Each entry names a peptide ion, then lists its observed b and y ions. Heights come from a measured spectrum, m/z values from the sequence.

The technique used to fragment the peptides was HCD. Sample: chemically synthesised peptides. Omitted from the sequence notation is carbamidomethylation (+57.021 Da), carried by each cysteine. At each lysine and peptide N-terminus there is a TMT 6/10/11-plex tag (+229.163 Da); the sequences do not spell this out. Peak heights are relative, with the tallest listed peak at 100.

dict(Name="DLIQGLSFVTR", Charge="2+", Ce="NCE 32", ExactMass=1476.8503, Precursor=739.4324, peak_mz=np.array([175.119,276.167,345.197,375.235,458.281,522.303,571.365,609.336,699.424,722.420,756.445,779.441,869.529,907.500,956.561,1020.584,1103.630,1133.668,1202.698,1303.746]), rel_int=np.array([65,14,100,7,81,8,84,15,60,10,39,60,40,88,42,66,28,79,30,25]), label=["y1","y2","b1","y3","b2","y4","b3","y5","b4","y6","b5","y7","b6","y8","b7","y9","b8","y10","b9","b10"])

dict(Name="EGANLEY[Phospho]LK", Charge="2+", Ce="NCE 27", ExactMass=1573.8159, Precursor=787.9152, peak_mz=np.array([359.213,376.276,416.234,487.271,489.360,601.314,714.398,732.389,843.441,861.432,974.516,1086.471,1088.559,1159.596,1199.555,1216.618]), rel_int=np.array([83,100,29,50,33,49,40,38,67,16,17,21,26,10,21,31]), label=["b1","y1","b2","b3","y2","b4","b5","y3","b6","y4","y5","b7","y6","y7","b8","y8"])

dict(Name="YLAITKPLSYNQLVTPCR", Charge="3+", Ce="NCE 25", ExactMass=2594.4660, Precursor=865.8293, peak_mz=np.array([175.119,393.234,432.202,506.318,533.250,574.876,577.355,679.944,690.439,723.460,745.403,791.486,804.992,862.013,903.001,926.043,953.525,987.504,1032.119,1045.585,1082.643,1148.744,1150.567,1211.184,1237.599]), rel_int=np.array([10,18,17,18,22,100,13,24,11,14,8,8,13,8,12,17,18,9,40,34,40,9,10,10,13]), label=["y1","b1","y3","b2","y4","b6²⁺","b3","b8²⁺","b4","b9²⁺","y6","b5","b10²⁺","b11²⁺","y13²⁺","b12²⁺","y14²⁺","y8","b14²⁺","y16²⁺","b15²⁺","b6","y9","b17²⁺","y10"])

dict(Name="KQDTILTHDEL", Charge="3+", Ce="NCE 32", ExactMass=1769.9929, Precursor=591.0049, peak_mz=np.array([294.218,358.247,376.171,415.760,466.284,513.230,522.826,579.368,614.278,629.892,698.422,755.935,941.494]), rel_int=np.array([2,2,2,33,20,13,28,61,4,100,9,11,2]), label=["b1²⁺","b2²⁺","y3","b3²⁺","b4²⁺","y4","b5²⁺","b6²⁺","y5","b7²⁺","b8²⁺","b9²⁺","y8"])

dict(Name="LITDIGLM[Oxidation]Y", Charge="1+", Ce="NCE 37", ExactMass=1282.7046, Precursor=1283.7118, peak_mz=np.array([329.117,343.254,456.338,557.386,672.413,785.497,842.518,955.603]), rel_int=np.array([2,37,24,9,100,13,32,8]), label=["y2","b1","b2","b3","b4","b5","b6","b7"])

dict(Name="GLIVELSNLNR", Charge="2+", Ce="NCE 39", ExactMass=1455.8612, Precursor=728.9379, peak_mz=np.array([175.119,287.192,289.162,400.276,402.246,513.360,516.289,603.321,612.428,716.405,741.471,845.448,854.555,941.587,944.516,1055.630,1057.600,1168.714,1170.684,1282.757]), rel_int=np.array([68,61,11,100,10,87,9,15,60,48,100,22,25,17,31,16,20,3,6,7]), label=["y1","b1","y2","b2","y3","b3","y4","y5","b4","y6","b5","y7","b6","b7","y8","b8","y9","b9","y10","b10"])